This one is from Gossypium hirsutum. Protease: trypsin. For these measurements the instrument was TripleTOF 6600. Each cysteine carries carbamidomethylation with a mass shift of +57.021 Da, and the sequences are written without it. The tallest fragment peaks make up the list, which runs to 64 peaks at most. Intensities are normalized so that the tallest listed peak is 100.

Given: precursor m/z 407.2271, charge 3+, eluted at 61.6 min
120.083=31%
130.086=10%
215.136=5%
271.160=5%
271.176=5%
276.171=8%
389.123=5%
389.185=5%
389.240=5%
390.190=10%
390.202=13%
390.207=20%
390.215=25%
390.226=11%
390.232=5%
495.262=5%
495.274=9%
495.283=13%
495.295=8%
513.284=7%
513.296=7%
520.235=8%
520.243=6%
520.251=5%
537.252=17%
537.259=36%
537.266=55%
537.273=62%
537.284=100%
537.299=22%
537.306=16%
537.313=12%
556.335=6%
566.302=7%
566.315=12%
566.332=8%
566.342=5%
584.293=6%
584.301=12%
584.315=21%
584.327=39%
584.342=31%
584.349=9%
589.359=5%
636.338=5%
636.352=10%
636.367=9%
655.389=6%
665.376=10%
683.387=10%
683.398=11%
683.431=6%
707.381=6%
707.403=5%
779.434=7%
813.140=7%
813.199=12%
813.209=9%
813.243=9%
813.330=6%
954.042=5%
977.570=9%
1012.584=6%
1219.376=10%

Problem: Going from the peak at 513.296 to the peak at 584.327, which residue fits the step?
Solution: The spacing of 71.031 matches alanine (A), whose residue mass is 71.037.

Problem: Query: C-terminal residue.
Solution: It is arginine (R).

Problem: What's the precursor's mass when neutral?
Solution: Evaluating 3 × (m/z − 1.00728) gives 1218.659 Da.

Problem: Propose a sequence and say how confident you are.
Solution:
1. [Dimethyl]-EILEAVFNTR (prob. 90%)

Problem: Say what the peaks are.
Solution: 120.083 [imm F]; 130.086 [a1]; 271.160 [b2]; 276.171 [y2]; 390.207 [y3]; 495.283 [b4-18]; 513.296 [b4]; 520.251 [y4-17]; 537.273 [y4]; 556.335 [a5]; 566.315 [b5-18]; 584.327 [b5]; 636.352 [y5]; 665.376 [b6-18]; 683.398 [b6]; 707.381 [y6]

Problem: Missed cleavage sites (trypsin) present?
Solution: Zero missed sites.

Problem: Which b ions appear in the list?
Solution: b2, b4, b5 and b6.

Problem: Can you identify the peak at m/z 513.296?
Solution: The peak at m/z 513.296 is the ion b4, which here means the first 4 residues (EILE), charge 1+.